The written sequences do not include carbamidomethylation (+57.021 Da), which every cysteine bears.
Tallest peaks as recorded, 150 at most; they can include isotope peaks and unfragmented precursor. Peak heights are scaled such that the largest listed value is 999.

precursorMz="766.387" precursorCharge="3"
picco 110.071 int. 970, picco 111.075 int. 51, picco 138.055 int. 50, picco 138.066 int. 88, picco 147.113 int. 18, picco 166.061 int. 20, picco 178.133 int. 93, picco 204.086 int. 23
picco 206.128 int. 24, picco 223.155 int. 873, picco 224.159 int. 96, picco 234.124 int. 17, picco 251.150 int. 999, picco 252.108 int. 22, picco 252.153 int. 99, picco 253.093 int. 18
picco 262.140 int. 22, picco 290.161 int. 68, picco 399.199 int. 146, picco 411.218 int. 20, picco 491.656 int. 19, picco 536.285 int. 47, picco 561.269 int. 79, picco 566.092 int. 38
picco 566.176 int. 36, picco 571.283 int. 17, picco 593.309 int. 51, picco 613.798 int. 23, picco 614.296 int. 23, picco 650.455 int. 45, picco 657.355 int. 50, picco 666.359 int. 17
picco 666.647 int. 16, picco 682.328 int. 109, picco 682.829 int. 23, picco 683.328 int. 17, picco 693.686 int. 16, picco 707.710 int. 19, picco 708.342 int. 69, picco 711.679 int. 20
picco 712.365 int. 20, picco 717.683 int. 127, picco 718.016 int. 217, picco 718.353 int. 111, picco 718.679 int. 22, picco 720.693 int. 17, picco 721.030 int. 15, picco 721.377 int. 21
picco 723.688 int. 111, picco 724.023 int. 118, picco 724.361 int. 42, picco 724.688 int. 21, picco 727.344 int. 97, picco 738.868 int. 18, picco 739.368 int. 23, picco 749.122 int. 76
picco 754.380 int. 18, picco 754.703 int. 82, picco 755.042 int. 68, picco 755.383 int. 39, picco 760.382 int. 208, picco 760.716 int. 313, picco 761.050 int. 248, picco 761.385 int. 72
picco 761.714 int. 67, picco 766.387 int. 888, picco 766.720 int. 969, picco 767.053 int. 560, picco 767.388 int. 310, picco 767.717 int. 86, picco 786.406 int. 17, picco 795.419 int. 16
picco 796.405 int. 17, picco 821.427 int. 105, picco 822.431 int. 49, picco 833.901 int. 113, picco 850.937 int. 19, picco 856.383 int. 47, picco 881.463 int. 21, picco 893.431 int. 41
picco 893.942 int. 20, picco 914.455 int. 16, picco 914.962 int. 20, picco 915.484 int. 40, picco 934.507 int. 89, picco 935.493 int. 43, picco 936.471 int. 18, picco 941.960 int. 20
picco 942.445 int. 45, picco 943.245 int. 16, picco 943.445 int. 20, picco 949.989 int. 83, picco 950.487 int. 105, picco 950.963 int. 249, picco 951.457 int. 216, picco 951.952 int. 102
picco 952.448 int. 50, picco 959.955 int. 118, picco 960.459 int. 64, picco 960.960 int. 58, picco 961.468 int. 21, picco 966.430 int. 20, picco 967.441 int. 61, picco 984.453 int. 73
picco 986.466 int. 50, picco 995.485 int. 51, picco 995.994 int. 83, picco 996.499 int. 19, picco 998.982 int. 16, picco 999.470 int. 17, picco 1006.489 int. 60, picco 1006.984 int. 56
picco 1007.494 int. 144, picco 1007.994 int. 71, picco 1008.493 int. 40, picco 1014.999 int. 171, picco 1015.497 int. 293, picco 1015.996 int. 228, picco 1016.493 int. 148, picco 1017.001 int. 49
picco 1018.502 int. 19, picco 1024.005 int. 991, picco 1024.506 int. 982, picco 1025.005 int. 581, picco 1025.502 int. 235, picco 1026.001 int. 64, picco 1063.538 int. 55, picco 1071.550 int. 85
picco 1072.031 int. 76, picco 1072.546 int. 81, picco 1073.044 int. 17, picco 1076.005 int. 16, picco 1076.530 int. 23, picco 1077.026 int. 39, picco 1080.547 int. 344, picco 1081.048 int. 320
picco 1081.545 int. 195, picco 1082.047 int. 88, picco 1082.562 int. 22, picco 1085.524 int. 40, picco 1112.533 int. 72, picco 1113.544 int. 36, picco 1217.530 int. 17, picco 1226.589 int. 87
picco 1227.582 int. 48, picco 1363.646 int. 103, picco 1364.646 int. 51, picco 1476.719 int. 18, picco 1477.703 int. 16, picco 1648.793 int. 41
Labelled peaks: 251.150 b2 | 1024.005 y18++ | 1024.506 y18++ isotope | 110.071 imm. H | 766.720 precursor+++ isotope | 766.387 precursor+++ | 223.155 a2 | 1025.005 y18++ 2nd isotope | 767.053 precursor+++ 2nd isotope | 1080.547 y19++ | 1081.048 y19++ isotope | 760.716 precursor-H2O+++ isotope | 767.388 precursor+++ 3rd isotope | 1015.497 y18-NH3++ | 761.050 precursor-H2O+++ 2nd isotope | 1025.502 y18++ 3rd isotope | 1015.996 y18-NH3++ isotope | 760.382 precursor-H2O+++ | 1081.545 y19++ 2nd isotope | 1014.999 y18-H2O++ | 1016.493 y18-NH3++ 2nd isotope | 399.199 y3 | 682.328 y11++ | 950.487 b17++ isotope | 821.427 b8 | 1363.646 y11 | 252.153 b2 isotope | 727.344 y6 | 224.159 a2 isotope | 934.507 b9 | 1082.047 y19++ 3rd isotope | 1226.589 y10 | 1071.550 b10 | 949.989 b17++ | 995.994 y17++ isotope | 1072.546 b10 isotope | 1072.031 y19-NH3++ | 984.453 y8 | 761.385 precursor-H2O+++ 3rd isotope | 1112.533 y9 | 708.342 b7 | 290.161 b3-H2O | 967.441 y8-NH3 | 1364.646 y11 isotope | 593.309 b11++ | 111.075 imm. H isotope | 995.485 y17++ | 657.355 b12++ | 822.431 b8 isotope | 1017.001 y18-NH3++ 3rd isotope | 1227.582 y10 isotope | 856.383 y7 | 536.285 b10++ | 1113.544 y9 isotope | 613.798 y10++ | 614.296 y10++ isotope | 682.829 y11++ isotope | 739.368 y12++ isotope | 262.140 y2 | 252.108 int. HN | 721.377 b13++ | 966.430 y8-H2O | 411.218 b8++ | 914.962 y15-NH3++ | 996.499 y17++ 2nd isotope | 1018.502 b18++ | 850.937 y14-NH3++ | 253.093 int. DH | 147.113 y1 | 1476.719 y12 | 738.868 y12++ | 786.406 y13-H2O++ | 683.328 y11++ 2nd isotope | 795.419 y13++ | 1076.005 b19++ | 914.455 y15-H2O++
Putative peptide: HLGGSQQLLHNKQEGRDHDK (near certain, 99%)
Modifications: none
Calculated monoisotopic mass: 2296.1421 Da
Explained intensity: 78%
Protein match: Semenogelin-1 (SEMG1, P04279)
Organism: Homo sapiens

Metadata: The specimen is from Homo sapiens. Sample conditions: material: ejaculated spermatozoa. Protease for the digest: trypsin. The method of fragmentation was HCD.